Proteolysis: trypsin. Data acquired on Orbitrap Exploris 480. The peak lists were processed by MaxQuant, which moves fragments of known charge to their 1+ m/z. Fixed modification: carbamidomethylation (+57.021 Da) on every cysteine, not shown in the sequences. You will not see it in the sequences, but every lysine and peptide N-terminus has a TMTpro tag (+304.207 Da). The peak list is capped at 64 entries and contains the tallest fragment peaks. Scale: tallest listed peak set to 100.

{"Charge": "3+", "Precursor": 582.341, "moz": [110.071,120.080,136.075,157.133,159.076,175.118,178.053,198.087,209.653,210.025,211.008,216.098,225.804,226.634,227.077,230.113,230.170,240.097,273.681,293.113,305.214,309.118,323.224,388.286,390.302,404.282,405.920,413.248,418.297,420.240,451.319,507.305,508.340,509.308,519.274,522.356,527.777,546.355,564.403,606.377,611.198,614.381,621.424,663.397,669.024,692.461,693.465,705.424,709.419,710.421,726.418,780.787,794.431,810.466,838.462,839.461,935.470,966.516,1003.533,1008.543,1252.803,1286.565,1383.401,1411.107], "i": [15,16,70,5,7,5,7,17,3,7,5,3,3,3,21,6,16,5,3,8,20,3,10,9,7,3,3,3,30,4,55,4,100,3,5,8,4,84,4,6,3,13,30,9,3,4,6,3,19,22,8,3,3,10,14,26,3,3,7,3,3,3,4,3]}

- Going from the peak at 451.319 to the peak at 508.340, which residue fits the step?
  For a gap of 57.021, the match is glycine (G), with residue mass 57.021.

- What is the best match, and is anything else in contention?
  LQYEQSALGK
Match probability: 99%

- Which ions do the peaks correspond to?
  * 136.08 = imm Y
* 159.08 = internal SA
* 198.09 = internal QS-H2O
* 216.10 = internal QS
* 293.11 = internal YE
* 305.21 = cleaved tag
* 390.30 = a1
* 418.30 = b1
* 451.32 = y1
* 508.34 = y2
* 546.36 = b2
* 621.42 = y3
* 692.46 = y4
* 709.42 = b3
* 810.47 = a4
* 838.46 = b4
* 966.52 = b5

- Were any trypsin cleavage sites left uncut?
  It has none.

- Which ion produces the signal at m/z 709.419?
  m/z 709.419 = b3; the first 3 residues (LQY), charge 1+.